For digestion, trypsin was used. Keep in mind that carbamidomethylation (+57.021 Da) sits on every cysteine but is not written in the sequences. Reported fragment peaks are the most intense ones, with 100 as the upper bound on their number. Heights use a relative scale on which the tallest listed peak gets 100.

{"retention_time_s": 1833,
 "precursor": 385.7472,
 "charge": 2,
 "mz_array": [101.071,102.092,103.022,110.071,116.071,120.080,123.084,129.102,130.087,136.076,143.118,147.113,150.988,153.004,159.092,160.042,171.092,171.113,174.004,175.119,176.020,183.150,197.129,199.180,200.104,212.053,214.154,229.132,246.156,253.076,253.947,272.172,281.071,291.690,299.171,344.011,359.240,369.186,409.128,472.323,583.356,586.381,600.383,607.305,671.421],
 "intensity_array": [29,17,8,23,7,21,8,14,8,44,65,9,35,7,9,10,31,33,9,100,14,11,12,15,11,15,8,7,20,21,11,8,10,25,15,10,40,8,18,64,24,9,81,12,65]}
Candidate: VAQILAR [99%]
Monoisotopic mass: 769.4810 Da
Precursor mass error: -1.5 ppm
Explained intensity: 54%
Neutral mass: 769.480 Da
Order not shown by the fragments: none
Peaks accounted for:
m/z 101.071: Q immonium
m/z 143.118: a2
m/z 171.113: b2
m/z 175.119: y1
m/z 200.104: internal AQ
m/z 229.132: y2-NH3
m/z 246.156: y2
m/z 299.171: b3
m/z 359.240: y3
m/z 472.323: y4
m/z 583.356: y5-NH3
m/z 600.383: y5
m/z 671.421: y6